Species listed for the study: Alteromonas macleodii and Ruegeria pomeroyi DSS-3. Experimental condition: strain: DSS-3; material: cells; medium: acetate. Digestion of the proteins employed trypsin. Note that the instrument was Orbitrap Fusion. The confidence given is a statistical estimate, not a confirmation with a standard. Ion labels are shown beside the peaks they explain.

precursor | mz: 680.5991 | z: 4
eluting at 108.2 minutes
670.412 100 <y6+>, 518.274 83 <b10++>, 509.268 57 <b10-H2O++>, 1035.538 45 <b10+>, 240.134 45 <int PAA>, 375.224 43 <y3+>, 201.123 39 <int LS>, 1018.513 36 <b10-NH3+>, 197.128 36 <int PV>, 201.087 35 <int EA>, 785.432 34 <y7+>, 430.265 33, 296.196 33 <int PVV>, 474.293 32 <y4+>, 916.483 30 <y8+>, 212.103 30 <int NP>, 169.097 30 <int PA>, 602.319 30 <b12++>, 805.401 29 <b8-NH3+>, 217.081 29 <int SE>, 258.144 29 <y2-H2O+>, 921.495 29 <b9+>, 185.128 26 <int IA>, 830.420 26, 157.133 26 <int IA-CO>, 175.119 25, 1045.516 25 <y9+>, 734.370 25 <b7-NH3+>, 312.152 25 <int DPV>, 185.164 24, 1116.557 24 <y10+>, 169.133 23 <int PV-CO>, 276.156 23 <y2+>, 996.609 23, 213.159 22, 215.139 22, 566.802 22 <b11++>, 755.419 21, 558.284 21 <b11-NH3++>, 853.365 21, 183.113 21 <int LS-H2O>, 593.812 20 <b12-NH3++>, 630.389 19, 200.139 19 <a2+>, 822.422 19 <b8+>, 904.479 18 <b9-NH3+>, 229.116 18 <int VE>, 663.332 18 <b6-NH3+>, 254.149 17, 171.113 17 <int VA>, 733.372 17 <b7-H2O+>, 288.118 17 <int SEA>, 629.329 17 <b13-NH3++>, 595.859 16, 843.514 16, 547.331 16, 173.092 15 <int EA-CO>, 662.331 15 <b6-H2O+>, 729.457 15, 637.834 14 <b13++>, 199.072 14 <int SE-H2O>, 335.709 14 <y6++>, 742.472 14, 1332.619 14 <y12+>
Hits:
1. QVAMHIAAVNPAALSEAEMDPVVVEK (confidence 0.99)
Molecular formula: C118H195N31O38S2; Monoisotopic mass: 2718.3721 Da; Mass error: -1.8 ppm; Share of listed intensity explained: 81%; Backbone bonds with an ion: 15 of 25; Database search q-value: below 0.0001; Organism: Ruegeria pomeroyi; Order not fixed by the main ion series: Q1-A8, S15-E16, P21-V22, E25-K26